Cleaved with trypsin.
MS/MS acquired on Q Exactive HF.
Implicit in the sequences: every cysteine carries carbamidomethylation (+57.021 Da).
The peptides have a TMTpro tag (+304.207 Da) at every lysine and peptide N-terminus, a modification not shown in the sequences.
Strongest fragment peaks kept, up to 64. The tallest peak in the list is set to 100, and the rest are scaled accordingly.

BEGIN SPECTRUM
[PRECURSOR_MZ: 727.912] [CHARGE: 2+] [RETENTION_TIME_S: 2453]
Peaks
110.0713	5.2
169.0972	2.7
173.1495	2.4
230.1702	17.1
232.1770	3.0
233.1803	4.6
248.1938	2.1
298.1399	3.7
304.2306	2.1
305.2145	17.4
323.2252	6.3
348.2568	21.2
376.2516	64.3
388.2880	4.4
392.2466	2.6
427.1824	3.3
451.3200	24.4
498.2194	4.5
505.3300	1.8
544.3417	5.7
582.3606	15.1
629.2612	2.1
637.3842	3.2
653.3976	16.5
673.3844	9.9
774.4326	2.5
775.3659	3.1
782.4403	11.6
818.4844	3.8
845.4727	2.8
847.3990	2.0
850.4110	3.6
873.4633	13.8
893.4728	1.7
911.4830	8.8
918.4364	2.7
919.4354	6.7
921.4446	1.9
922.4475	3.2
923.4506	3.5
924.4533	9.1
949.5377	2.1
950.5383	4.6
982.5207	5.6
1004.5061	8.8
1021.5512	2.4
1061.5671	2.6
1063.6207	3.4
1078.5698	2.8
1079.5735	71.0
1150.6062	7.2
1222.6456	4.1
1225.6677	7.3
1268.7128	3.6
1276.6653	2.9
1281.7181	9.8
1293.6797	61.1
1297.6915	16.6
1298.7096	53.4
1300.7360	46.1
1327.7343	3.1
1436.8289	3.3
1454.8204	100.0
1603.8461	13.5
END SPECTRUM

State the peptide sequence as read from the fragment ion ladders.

Charge 2+ and m/z 727.912 put the neutral mass of the precursor at 1453.809 Da.

y series, C-terminal end first, starting from the mass of water plus a proton (19.018):
y1 451.3200: +432.3022 = K(+304.21)
y2 582.3606: +131.0406 = M
y3 653.3976: +71.0370 = A
y4 782.4403: +129.0427 = E
y5 911.4830: +129.0427 = E
y6 982.5207: +71.0377 = A
y7 1079.5735: +97.0528 = P
What remains between the final y ion and the whole peptide (MH+)? 375.24 = A with the terminal +304.21

b ladder from the N-terminus, baseline proton = 1.007:
b1 376.2516: +375.2443 = A with the terminal +304.21
b3 544.3417: +168.0901 = perhaps A + P (order unknown)
b4 673.3844: +129.0427 = E
b6 873.4633: +200.0789 = perhaps A + E (order unknown)
b7 1004.5061: +131.0428 = M
Gap from the last b ion to MH+ - H2O: 432.30 = K(+304.21)

The peptide in the match is APAEEAMK, at 1453.810 Da by calculation.

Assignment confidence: 99%
Peak annotations: precursor = 1454.8204, y7 = 1079.5735, b1 = 376.2516, y1 = 451.3200, a1 = 348.2568, cleaved tag = 305.2145, y3 = 653.3976, y2 = 582.3606, b6 = 873.4633, y4 = 782.4403, b4 = 673.3844, y5 = 911.4830, b7 = 1004.5061, b3 = 544.3417, y6 = 982.5207, internal PAEEA = 498.2194, internal PAE = 298.1399, internal PAEE = 427.1824, a6 = 845.4727, y7-18 = 1061.5671, internal PAEEAM = 629.2612, y5-18 = 893.4728